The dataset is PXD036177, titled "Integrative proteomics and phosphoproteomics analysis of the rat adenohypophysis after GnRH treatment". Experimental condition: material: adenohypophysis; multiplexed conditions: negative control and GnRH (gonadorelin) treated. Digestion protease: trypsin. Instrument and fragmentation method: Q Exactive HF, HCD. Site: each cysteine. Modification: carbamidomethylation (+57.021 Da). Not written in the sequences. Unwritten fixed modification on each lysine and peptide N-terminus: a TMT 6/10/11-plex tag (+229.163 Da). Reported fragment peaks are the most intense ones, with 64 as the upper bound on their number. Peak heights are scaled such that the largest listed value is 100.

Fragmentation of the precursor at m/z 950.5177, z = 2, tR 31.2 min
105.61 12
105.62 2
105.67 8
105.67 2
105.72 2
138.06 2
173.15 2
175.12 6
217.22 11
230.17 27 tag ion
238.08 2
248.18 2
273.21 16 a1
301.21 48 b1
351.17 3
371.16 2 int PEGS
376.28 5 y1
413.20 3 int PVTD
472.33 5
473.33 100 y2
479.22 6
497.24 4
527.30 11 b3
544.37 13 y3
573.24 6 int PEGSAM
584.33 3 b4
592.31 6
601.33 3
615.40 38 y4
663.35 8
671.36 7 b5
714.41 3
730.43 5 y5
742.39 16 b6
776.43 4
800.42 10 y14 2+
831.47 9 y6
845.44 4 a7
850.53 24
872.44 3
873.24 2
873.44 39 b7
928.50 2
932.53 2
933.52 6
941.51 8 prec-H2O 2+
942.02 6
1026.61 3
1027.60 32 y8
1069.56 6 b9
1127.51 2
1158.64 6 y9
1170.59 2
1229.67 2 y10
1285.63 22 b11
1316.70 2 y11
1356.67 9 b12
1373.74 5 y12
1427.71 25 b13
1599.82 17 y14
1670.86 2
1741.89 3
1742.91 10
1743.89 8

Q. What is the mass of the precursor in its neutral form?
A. Evaluating 2 × (m/z − 1.00728) gives 1899.021 Da.

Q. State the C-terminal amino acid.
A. It is lysine (K).

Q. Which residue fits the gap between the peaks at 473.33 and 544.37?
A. gap=71.04; residue=alanine (A); residue mass=71.04

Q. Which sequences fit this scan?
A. APEGSAMPVTDAAPK, 0.99

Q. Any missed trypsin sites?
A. It has none.

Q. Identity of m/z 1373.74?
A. That peak, m/z 1373.74, is y12: the last 12 residues (GSAMPVTDAAPK), charge 1+.

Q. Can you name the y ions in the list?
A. y1, y2, y3, y4, y5, y6, y8, y9, y10, y11, y12 and y14.